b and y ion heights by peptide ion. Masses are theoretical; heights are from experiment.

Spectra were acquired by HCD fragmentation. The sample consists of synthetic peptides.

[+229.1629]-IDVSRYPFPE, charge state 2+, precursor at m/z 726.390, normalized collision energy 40
> 148.06 <3> "y1"
> 245.11 <100> "y2"
> 343.25 <19> "b1"
> 392.18 <6> "y3"
> 400.75 <28> "b5 2+"
> 458.28 <44> "b2"
> 482.28 <4> "b6 2+"
> 489.23 <6> "y4"
> 530.80 <4> "b7 2+"
> 557.35 <21> "b3"
> 604.34 <6> "b8 2+"
> 644.38 <13> "b4"
> 652.30 <4> "y5"
> 652.86 <1> "b9 2+"
> 800.48 <3> "b5"
> 808.40 <3> "y6"
> 895.43 <4> "y7"
> 994.50 <21> "y8"
> 1109.53 <7> "y9"
> 1207.67 <1> "b8"

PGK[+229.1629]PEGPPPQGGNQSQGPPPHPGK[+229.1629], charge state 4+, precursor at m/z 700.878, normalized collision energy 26
> 155.08 <8> "b2"
> 446.76 <50> "b7 2+"
> 479.79 <31> "y7 2+"
> 495.28 <36> "b8 2+"
> 508.30 <24> "y8 2+"
> 512.34 <24> "b3"
> 530.35 <72> "y3"
> 607.84 <21> "b10 2+"
> 615.84 <13> "y10 2+"
> 636.35 <13> "b11 2+"
> 637.00 <29> "y17 3+"
> 669.35 <58> "y18 3+"
> 738.43 <21> "b5"
> 757.72 <48> "b21 3+"
> 763.72 <14> "y21 3+"
> 764.46 <11> "y5"
> 785.91 <14> "b14 2+"
> 793.92 <44> "y14 2+"
> 795.46 <38> "b6"
> 861.51 <23> "y6"
> 892.51 <17> "b7"
> 893.46 <14> "b16 2+"
> 906.47 <100> "y16 2+"
> 921.97 <46> "b17 2+"
> 955.00 <67> "y17 2+"
> 1032.03 <12> "y19 2+"

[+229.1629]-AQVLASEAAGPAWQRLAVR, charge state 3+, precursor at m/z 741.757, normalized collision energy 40
> 175.12 <95> "y1"
> 274.19 <8> "y2"
> 301.21 <42> "b1"
> 307.71 <1> "y5 2+"
> 345.22 <12> "y3"
> 371.74 <2> "y6 2+"
> 429.27 <80> "b2"
> 458.31 <19> "y4"
> 464.78 <5> "y7 2+"
> 528.33 <100> "b3"
> 548.82 <9> "y9 2+"
> 577.33 <12> "y10 2+"
> 641.42 <69> "b4"
> 648.37 <32> "y12 2+"
> 712.46 <57> "b5"
> 712.89 <4> "y13 2+"
> 756.41 <9> "y14 2+"
> 791.93 <16> "y15 2+"
> 799.49 <30> "b6"
> 848.47 <19> "y16 2+"
> 883.48 <7> "b15 2+"
> 898.00 <11> "y17 2+"
> 928.55 <38> "y7"
> 940.02 <7> "b16 2+"
> 962.03 <18> "y18 2+"
> 975.54 <12> "b17 2+"
> 999.57 <23> "b8"
> 1025.08 <12> "b18 2+"
> 1070.60 <13> "b9"
> 1096.64 <5> "y9"
> 1127.63 <15> "b10"
> 1153.66 <8> "y10"
> 1224.68 <6> "b11"
> 1295.72 <7> "b12"
> 1424.78 <2> "y13"
> 1511.81 <3> "y14"
> 1582.84 <4> "y15"
> 1695.93 <3> "y16"